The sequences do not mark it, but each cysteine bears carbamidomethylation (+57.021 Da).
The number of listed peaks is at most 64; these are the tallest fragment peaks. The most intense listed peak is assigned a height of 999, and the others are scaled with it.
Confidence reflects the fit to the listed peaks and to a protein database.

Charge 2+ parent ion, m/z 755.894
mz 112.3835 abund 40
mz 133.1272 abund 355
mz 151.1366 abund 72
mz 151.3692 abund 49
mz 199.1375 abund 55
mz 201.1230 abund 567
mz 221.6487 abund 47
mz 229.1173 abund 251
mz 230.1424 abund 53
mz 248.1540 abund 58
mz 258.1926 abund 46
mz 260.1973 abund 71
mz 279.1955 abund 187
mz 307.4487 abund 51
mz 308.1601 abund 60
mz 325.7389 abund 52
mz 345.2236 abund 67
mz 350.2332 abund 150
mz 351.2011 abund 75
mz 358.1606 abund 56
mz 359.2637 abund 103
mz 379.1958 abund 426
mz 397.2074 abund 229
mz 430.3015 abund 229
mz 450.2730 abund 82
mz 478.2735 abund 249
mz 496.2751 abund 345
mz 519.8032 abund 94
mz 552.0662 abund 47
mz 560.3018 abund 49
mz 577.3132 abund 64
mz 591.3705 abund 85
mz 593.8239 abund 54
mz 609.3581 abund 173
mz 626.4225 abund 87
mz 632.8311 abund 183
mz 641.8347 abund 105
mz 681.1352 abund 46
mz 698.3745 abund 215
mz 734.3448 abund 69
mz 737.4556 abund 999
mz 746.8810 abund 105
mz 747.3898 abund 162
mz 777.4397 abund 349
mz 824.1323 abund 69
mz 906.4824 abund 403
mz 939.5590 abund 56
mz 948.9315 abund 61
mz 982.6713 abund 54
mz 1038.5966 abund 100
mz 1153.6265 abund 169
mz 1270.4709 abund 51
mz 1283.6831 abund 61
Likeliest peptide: (+42.01)-DAEDTLQSLVHIK
Estimated probability: 0.60
Lower-ranked matches: something unlisted, probability 0.40
Precursor neutral mass: 1509.773 Da
Ions assigned:
- y2, 260.1973
- precursor-18^2, 746.8810
- precursor-17^2, 747.3898

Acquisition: Sample origin: Homo sapiens. Recorded for this sample: strain: HCT116; material: cells; medium: SILAC RPMI 1640 with dialysed fetal bovine serum; method: triple SILAC, Q Exactive DDA Top12 proteome. Proteins were subjected to digestion with trypsin. The spectra were recorded with HCD fragmentation.